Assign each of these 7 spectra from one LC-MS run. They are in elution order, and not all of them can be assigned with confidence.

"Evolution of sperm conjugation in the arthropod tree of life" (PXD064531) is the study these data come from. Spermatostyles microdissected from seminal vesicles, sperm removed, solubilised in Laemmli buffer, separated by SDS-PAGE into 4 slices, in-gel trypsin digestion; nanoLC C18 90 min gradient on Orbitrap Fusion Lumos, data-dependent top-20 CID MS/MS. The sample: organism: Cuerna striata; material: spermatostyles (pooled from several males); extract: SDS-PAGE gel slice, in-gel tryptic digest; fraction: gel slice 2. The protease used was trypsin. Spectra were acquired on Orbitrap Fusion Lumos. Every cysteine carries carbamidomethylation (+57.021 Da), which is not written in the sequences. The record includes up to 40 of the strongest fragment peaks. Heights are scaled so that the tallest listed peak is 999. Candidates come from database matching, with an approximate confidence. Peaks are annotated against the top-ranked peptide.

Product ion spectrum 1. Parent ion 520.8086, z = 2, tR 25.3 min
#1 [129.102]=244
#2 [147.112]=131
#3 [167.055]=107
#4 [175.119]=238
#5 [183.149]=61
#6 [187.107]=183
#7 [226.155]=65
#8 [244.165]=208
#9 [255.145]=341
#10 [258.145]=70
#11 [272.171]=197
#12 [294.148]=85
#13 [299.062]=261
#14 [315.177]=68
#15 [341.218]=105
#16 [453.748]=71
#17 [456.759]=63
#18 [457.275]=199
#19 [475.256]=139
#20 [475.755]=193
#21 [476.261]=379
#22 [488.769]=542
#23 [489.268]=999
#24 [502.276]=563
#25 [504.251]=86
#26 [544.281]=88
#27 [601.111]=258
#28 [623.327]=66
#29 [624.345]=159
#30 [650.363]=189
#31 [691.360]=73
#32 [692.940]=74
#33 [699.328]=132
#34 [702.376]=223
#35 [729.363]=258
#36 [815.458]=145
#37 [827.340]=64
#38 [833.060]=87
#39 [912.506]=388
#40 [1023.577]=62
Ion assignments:
mz,ion
147.112,y1 +K
702.376,y6
815.458,y7 +I
912.506,y8 +P
456.759,y8++
226.155,b2 +KP
129.102,y1-H2O
258.145,y2-NH3
Best match: KPIAVQEQK, probability 0.90
Elemental formula: C46H81N13O14

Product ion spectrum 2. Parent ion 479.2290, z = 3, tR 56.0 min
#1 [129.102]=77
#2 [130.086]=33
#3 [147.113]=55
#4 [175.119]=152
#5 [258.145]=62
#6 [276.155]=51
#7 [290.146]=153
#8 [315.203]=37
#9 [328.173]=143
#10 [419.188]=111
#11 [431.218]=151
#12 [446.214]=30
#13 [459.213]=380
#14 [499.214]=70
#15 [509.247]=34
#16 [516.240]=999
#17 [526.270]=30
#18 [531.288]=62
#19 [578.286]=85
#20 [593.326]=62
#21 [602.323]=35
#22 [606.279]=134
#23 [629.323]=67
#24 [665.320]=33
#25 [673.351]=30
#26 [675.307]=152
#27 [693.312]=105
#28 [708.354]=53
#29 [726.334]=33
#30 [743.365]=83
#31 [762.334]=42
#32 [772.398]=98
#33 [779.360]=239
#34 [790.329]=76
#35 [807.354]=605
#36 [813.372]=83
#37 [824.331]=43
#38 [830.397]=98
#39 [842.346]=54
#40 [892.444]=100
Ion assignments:
mz,ion
175.119,y1 +R
290.146,y2 +D
419.188,y3 +E
516.240,y4 +P
629.323,y5 +L
743.365,y6 +N
830.397,y7 +S
328.173,b3 +RGN
459.213,b4 +M
606.279,b5 +F
693.312,b6 +S
807.354,b7 +N
509.247,b9++ +LP
499.214,y4-NH3
726.334,y6-NH3
813.372,y7-NH3
675.307,b6-H2O
790.329,b7-NH3
431.218,a4
578.286,a5
665.320,a6
779.360,a7
Best match: RGNMFSNLPEDR, probability 0.99
Elemental formula: C59H94N20O20S

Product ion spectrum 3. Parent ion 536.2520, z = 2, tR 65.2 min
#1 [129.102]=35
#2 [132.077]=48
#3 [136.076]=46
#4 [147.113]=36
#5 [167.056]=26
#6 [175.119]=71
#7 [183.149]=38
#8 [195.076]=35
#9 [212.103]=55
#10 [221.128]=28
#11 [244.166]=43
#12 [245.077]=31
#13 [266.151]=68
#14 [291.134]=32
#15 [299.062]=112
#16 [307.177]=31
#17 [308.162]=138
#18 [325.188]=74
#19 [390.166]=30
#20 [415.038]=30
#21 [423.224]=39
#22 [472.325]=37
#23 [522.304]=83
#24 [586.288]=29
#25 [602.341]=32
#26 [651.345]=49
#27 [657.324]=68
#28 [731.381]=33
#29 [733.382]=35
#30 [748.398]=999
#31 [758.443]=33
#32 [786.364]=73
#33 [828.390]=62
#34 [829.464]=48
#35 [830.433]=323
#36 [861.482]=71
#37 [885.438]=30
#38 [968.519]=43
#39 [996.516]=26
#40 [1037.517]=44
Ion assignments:
mz,ion
147.113,y1 +K
423.224,y3 +FE
586.288,y4 +Y
657.324,y5 +A
786.364,y6 +E
885.438,y7 +V
129.102,y1-H2O
136.076,Y immonium
Best match: ADVEAYFEK, probability 0.90
Elemental formula: C49H70N10O17
Looks chimeric with: NPLPEYLAR, charge 2, m/z 536.79; its peaks: y1 175.119, b2 212.103, b3 325.188, y4 522.304, y5 651.345, y6 748.398, y7 861.482

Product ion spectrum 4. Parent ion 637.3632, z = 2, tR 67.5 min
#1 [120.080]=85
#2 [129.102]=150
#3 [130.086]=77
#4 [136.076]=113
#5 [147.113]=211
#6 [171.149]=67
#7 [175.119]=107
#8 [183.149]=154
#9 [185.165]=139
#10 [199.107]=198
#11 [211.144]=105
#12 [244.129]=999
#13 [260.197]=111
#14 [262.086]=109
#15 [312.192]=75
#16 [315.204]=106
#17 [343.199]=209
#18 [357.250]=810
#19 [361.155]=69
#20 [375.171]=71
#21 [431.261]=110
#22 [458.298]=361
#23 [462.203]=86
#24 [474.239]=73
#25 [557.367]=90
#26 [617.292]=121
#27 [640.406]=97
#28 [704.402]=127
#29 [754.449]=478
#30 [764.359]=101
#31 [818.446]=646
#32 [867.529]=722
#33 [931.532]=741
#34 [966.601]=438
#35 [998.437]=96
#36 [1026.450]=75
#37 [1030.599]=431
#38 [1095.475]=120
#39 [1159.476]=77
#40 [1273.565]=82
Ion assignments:
mz,ion
147.113,y1 +K
260.197,y2 +L
357.250,y3 +P
458.298,y4 +T
557.367,y5 +V
704.402,y6 +M[Oxidation]
818.446,y7 +N
931.532,y8 +L
1030.599,y9 +V
244.129,b3 +SGV
343.199,b4 +V
129.102,y1-H2O
130.086,y1-NH3
640.406,y6-CH4SO
754.449,y7-CH4SO
867.529,y8-CH4SO
966.601,y9-CH4SO
315.204,a4
183.149,internal PL-CO
199.107,internal TP
211.144,internal PL
262.086,internal NM[Oxidation]
312.192,internal TPL
361.155,internal NM[Oxidation]V
375.171,internal LNM[Oxidation]
462.203,internal NM[Oxidation]VT
474.239,internal VLNM[Oxidation]
Best match: SGVVLNM[Oxidation]VTPLK, probability 0.99
Elemental formula: C56H100N14O17S

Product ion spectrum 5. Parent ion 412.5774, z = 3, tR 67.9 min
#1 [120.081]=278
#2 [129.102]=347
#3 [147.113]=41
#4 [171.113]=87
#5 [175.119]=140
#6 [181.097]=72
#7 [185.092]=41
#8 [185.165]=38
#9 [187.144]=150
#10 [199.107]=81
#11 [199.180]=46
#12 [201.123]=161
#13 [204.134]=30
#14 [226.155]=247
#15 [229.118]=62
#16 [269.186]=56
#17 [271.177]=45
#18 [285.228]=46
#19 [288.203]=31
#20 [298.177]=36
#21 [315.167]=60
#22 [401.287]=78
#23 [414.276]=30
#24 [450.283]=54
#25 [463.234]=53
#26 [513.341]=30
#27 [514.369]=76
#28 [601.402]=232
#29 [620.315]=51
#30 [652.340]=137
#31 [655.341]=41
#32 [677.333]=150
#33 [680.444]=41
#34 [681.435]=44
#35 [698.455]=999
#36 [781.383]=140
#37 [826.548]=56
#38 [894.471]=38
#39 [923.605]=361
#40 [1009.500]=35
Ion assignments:
mz,ion
147.113,y1 +K
204.134,y2 +G
463.234,y4 +MQ
414.276,b4
513.341,b5 +V
129.102,y1-H2O
315.167,y3-NH3
285.228,a3
120.081,F immonium
Best match: KLATVFLMQGK, probability 0.90
Elemental formula: C57H98N14O14S

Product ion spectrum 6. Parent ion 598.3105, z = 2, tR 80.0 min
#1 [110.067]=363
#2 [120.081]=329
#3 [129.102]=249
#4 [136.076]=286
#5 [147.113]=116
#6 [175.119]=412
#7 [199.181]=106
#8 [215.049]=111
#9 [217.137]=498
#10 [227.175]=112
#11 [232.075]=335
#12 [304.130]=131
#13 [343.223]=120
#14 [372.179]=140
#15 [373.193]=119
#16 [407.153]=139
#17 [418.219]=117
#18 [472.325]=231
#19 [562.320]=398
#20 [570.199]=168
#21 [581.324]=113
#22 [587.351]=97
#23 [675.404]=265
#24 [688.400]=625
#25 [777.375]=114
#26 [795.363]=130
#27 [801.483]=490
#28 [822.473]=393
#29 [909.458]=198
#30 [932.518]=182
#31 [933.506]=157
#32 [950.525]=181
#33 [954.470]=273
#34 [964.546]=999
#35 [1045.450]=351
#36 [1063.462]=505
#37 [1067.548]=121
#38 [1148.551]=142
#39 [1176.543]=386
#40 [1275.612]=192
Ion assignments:
mz,ion
175.119,y1 +R
472.325,y4 +ALL
587.351,y5 +D
688.400,y6 +T
801.483,y7 +I
964.546,y8 +Y
232.075,b2 +AC
136.076,Y immonium
Best match: ACYITDALLR, probability 0.99
Elemental formula: C52H86N14O16S

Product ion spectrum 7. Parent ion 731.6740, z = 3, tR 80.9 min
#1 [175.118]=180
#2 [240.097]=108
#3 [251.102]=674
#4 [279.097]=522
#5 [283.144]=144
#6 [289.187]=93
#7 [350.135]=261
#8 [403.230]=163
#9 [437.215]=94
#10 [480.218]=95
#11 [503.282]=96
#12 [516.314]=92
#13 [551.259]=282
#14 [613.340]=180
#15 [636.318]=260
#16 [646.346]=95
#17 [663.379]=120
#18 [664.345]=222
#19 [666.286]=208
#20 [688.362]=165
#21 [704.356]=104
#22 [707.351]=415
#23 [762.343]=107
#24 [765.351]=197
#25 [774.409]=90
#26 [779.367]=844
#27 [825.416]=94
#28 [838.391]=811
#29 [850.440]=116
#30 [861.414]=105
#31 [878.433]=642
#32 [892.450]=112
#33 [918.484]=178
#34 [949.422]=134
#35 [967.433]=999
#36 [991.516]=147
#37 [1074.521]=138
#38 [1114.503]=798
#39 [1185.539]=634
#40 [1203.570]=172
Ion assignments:
mz,ion
503.282,y5
688.362,y7 +GQ
825.416,y8 +H
707.351,b6
613.340,y6-H2O
283.144,a2
Best match: YFPGIEDM[Oxidation]VNWHGQALGDK, probability 0.60